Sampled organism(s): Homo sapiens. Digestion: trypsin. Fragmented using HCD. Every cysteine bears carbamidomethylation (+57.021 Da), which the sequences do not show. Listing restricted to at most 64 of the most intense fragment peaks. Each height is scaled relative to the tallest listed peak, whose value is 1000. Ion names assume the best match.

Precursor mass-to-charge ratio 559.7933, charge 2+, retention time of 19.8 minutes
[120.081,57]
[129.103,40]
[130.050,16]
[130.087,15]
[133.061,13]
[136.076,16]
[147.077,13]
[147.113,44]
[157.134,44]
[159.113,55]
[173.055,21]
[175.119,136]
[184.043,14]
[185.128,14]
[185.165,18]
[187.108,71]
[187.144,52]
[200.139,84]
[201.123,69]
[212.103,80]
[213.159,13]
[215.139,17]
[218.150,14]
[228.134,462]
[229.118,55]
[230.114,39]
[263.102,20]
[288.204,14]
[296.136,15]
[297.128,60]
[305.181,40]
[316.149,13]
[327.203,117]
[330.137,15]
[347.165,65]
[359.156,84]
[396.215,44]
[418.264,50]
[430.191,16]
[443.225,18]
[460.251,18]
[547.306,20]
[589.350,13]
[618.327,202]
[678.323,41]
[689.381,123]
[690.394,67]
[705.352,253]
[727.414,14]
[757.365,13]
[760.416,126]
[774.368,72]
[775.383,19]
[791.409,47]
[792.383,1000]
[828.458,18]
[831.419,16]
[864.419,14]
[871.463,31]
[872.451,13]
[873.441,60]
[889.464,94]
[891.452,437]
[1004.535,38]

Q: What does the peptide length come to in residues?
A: 11 residues long.

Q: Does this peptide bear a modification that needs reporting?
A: Yes, specifically carbamylation on the N-terminus.

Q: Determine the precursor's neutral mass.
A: Mass (neutral) 1117.572 Da, computed as (m/z − 1.00728) × 2.

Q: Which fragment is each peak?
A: internal-VS-CO 159.11, internal-GD 173.06, y1+ 175.12, internal-IV-CO 185.17, internal-VS 187.11, internal-TL-CO 187.14, a2+ 200.14, internal-IV 213.16, internal-TL 215.14, b2+ 228.13, b3+ 327.20, y3-NH3+ 330.14, y3+ 347.17, y4-NH3+ 443.23, y4+ 460.25, y7+ 705.35, y8-H2O+ 774.37, y8+ 792.38, y9-H2O+ 873.44, y9+ 891.45, y10+ 1004.54

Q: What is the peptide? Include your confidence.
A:
* (carb)-AIVSSGTLGDR (99%)

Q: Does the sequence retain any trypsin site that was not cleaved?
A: There are none.